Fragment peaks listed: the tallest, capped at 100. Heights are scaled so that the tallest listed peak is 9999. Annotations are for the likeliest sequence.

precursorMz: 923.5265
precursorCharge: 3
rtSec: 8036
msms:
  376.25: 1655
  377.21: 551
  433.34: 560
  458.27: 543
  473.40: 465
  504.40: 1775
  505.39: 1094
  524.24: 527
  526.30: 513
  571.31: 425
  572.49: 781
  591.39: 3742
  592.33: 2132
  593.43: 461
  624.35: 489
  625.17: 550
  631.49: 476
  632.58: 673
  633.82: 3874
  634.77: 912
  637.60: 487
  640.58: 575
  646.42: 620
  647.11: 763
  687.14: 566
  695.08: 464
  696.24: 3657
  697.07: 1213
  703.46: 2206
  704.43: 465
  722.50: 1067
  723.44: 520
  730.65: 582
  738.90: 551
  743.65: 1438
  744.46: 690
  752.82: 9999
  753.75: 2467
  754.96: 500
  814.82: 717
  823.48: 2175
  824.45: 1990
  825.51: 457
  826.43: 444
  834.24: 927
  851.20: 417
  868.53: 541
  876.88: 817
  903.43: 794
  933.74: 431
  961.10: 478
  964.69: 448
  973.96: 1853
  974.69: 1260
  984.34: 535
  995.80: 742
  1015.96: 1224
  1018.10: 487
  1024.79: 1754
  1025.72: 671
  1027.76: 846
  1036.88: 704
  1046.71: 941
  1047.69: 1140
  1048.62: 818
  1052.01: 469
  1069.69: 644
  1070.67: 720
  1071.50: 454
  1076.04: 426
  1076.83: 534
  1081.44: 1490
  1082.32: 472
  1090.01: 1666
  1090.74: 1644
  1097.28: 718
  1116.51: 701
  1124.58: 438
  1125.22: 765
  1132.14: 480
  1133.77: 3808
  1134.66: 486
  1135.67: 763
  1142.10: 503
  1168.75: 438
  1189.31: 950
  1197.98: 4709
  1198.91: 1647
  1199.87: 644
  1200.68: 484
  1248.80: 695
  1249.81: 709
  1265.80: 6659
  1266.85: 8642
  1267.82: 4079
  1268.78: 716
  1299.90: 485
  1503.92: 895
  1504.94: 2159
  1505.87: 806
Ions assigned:
mz,ion
376.25,y1
504.40,y2
591.39,y3
722.50,y4
823.48,y5
1069.69,y7
1168.75,y8
1265.80,y9
633.82,y9^2
572.49,b3
1046.71,b7
696.24,b10^2
1503.92,b11
752.82,b11^2
973.96,b15^2
743.65,b11-18^2
1090.01,b17^2 or y17-18^2
377.21,y1 isotope
723.44,y4 isotope
Putative peptide: VK(+229.16)DVYVITDQIPVFVTMSQK(+229.16) - secure
Chemical formula: C122[13C]8H212N26[15N]2O35S
Calculated monoisotopic mass: 2767.5600 Da
Cleavages seen: 11 of 19
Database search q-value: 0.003
Protein: Transmembrane glycoprotein NMB (Gpnmb, Q99P91)
Location: 226-245
Precursor neutral mass: 2767.558 Da

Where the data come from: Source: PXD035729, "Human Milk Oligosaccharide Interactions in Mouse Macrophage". Derived from Mus musculus. Conditions of this sample: strain: RAW 264.7; material: macrophage cells; extract: streptavidin enrichment of probe-crosslinked proteins. Digestion: trypsin. Note that fragmentation was by CID. MS2 resolution: low (0.5 m/z tolerance).